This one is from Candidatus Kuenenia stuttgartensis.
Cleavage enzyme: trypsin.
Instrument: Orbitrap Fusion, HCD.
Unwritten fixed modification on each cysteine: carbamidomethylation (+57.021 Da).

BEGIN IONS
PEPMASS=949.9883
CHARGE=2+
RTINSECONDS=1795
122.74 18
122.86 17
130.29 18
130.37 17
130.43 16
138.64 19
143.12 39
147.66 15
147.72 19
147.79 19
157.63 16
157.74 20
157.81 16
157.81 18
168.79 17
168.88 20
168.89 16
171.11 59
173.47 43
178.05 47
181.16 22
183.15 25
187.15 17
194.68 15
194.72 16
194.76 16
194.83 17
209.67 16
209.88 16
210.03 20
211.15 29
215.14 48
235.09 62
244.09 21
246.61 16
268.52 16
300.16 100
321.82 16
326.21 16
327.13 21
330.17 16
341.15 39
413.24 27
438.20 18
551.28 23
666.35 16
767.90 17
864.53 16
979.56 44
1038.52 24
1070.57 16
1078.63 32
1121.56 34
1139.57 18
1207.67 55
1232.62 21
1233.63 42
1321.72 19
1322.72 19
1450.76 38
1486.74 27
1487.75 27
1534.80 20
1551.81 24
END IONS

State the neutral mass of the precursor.
Evaluating 2 × (m/z − 1.00728) gives 1897.962 Da.

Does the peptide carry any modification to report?
No modifications to list.

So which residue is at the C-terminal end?
The residue is aspartate (D).

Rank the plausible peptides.
GLELPVRVDVENETLTD
Probability correct: 99%

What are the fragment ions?
235.09 -> y2; 1486.74 -> y13; 171.11 -> b2; 300.16 -> b3; 413.24 -> b4; 864.53 -> b8; 979.56 -> b9; 1078.63 -> b10; 1207.67 -> b11; 1321.72 -> b12; 1450.76 -> b13; 1551.81 -> b14; 330.17 -> y3-H2O; 767.90 -> b14-NH3++; 143.12 -> a2; 1322.72 -> b12 isotope; 1487.75 -> y13 isotope